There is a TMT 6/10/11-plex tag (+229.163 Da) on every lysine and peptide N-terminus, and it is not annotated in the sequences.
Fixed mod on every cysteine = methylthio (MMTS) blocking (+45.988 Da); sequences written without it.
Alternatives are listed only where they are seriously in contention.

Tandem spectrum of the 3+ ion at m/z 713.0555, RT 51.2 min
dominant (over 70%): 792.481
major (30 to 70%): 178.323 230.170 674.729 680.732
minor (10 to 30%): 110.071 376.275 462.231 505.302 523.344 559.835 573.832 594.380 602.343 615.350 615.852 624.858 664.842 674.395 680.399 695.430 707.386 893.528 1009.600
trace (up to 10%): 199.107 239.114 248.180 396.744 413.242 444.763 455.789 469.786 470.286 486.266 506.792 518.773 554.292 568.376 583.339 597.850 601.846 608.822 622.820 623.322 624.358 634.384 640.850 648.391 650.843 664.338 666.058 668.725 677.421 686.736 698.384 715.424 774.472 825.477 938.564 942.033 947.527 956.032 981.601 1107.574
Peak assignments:
m/z 376.28: y1
m/z 523.34: y2
m/z 594.38: y3
m/z 695.43: y4
m/z 792.48: y5
m/z 396.74: y5^2+
m/z 893.53: y6
m/z 462.23: b5^2+
m/z 518.77: b6^2+
m/z 1107.57: b7
m/z 554.29: b7^2+
m/z 622.82: b8^2+
m/z 677.42: y4-H2O
m/z 774.47: y5-H2O
m/z 506.79: y7-H2O^2+
m/z 568.38: b3-H3PO4
m/z 825.48: b5-H3PO4
m/z 413.24: b5-H3PO4^2+
m/z 938.56: b6-H3PO4
m/z 469.79: b6-H3PO4^2+
m/z 1009.60: b7-H3PO4
m/z 505.30: b7-H3PO4^2+
m/z 573.83: b8-H3PO4^2+
m/z 624.36: b9-H3PO4^2+
m/z 664.34: b9-H2O^2+
m/z 680.40: prec-H3PO4^3+
m/z 707.39: prec-NH3^3+
m/z 199.11: internal-TP
m/z 239.11: internal-HT
m/z 110.07: imm. H
m/z 230.17: cleaved tag
m/z 470.29: b6-H3PO4^2+ isotope
m/z 623.32: b8^2+ isotope
Sequence: RLS(ph)EQLAHTPTAFK (prob. 99%)
Monoisotopic mass: 2136.1498 Da
Explained intensity: 55%
Observed mass: 2136.145 Da

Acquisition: Sample organism: Mus musculus. Digest: trypsin. The mass spectrometer used for acquisition was Orbitrap Fusion Lumos.